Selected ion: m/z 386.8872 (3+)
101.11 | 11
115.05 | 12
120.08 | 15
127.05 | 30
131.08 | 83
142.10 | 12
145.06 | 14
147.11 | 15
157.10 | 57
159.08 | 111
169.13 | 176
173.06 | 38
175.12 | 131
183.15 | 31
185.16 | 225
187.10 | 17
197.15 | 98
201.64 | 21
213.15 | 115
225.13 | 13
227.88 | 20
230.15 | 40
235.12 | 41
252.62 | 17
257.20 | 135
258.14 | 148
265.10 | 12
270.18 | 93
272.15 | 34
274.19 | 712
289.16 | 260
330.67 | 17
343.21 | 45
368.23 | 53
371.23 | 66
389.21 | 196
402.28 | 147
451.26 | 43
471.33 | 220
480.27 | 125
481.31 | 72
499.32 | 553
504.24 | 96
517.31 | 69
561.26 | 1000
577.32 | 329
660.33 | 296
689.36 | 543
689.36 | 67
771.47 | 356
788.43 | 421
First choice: KTGVIVGDDVR
Conf.: 99%
Formula: C49H87N15O17; Monoisotopic mass: 1157.6404 Da; Intensity explained: 54%; Cleavages seen: 7 of 10; Neutral mass: 1157.640 Da; Order not fixed by the main ion series: K1-T2, G3-I5
Explained peaks:
- 101.11: a1
- 131.08: internal TG-CO
- 145.06: internal GD-CO
- 157.10: internal GV
- 159.08: internal TG
- 173.06: internal GD
- 175.12: y1
- 230.15: b2
- 252.62: y4^2+
- 258.14: internal TGV
- 270.18: internal GVI
- 274.19: y2
- 330.67: y6^2+
- 368.23: b4-H2O
- 371.23: internal TGVI
- 389.21: y3
- 471.33: a5
- 481.31: b5-H2O
- 499.32: b5
- 504.24: y4
- 561.26: y5
- 660.33: y6

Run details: Cleaved with trypsin.